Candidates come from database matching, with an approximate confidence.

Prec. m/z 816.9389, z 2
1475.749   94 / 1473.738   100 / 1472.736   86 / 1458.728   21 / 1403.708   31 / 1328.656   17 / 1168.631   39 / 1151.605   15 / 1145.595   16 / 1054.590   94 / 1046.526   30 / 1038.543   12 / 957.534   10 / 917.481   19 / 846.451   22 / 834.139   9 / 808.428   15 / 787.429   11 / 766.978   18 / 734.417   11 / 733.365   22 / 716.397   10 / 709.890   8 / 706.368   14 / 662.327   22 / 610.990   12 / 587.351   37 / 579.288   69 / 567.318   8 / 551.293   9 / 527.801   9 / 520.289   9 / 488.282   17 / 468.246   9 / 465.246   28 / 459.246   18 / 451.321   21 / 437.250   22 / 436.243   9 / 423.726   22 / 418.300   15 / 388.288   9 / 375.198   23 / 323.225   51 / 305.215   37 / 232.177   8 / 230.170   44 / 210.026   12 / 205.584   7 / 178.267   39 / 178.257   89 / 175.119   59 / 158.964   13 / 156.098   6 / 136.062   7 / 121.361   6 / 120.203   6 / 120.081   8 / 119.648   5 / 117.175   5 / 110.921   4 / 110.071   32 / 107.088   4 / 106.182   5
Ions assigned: y_1 +R = 175.119, y_3 +AE = 375.198, y_4 +I = 488.282, y_5 +V = 587.351, y_6 +E = 716.397, y_7 +A = 787.429, y_9 +GL = 957.534, y_10 +P = 1054.590, y_10²⁺ = 527.801, y_11 +N = 1168.631, b_1 +(+304.21)-C(+57.02) = 465.246, b_2 +N = 579.288, b_4 +PG = 733.365, b_5 +L = 846.451, b_6 +A = 917.481, b_7 +E = 1046.526, b_8 +V = 1145.595, y_11-NH3 = 1151.605, a_1 = 437.250, a_2 = 551.293, precursor-NH3²⁺ = 808.428, internal-PGLAE = 468.246, internal-PGLAEV = 567.318, whole tag = 305.215
Proposed peptides: {"(+304.21)-C(+57.02)NPGLAEVIAER": 0.99}
PTMs: a TMTpro tag on the N-terminus and carbamidomethylation on C1
Chemical formula: C63[13C]7H118N18[15N]2O22S
Theoretical neutral mass: 1631.8626 Da
Precursor mass error: +0.4 ppm
Intensity explained: 41%
Cleavages seen: 10 of 11
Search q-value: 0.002
Protein: Glycogen phosphorylase, muscle form (Pygm, Q9WUB3)
Protein positions: 496-507
Organism: Mus musculus
Neutral mass: 1631.863 Da
Peptide ends: one end was not made by the enzyme

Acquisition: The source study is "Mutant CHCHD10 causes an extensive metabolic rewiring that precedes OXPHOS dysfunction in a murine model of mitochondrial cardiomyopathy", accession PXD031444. The sample was prepared from Mus musculus. Conditions of this sample: material: heart. Digestion of the proteins employed trypsin. The peptide ions were fragmented by HCD; the mass spectrometer was Orbitrap Fusion Lumos.